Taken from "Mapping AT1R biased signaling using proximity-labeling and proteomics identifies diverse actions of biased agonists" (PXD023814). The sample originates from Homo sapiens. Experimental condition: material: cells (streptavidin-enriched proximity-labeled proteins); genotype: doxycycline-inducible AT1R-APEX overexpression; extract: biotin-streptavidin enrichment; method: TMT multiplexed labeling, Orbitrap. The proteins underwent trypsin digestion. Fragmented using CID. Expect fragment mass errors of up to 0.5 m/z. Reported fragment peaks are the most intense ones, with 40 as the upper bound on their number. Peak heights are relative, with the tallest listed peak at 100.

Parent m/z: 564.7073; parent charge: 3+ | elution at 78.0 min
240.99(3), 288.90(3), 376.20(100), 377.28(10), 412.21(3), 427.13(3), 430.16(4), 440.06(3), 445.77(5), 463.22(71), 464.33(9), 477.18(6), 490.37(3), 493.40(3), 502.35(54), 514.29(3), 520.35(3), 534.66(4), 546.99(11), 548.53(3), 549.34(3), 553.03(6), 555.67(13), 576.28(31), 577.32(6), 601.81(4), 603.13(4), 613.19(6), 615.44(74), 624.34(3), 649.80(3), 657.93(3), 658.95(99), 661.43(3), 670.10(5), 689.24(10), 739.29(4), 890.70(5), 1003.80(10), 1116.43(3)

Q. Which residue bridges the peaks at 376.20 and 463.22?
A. The gap equals 87.02 and corresponds to serine (S), which has a residue mass of 87.03.

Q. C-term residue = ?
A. Lysine, symbol K.

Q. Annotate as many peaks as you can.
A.
m/z 376.20: y1 +K[+229.1629]
m/z 463.22: y2 +S
m/z 576.28: y3 +I
m/z 689.24: y4 +L
m/z 445.77: b6²⁺
m/z 1003.80: b7 +I
m/z 615.44: b9²⁺ +LI
m/z 658.95: b10²⁺ +S
m/z 649.80: b10-H2O²⁺
m/z 377.28: y1 13C
m/z 464.33: y2 13C
m/z 577.32: y3 13C

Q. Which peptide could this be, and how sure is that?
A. [+229.1629]-ILFSSLILISK[+229.1629]
Confidence: 99%

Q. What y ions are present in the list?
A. y1, y2, y3 and y4.

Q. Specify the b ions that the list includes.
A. b6, b7, b9 and b10.

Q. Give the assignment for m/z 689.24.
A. Identity of m/z 689.24: y4 - the last 4 residues (LISK), charge 1+.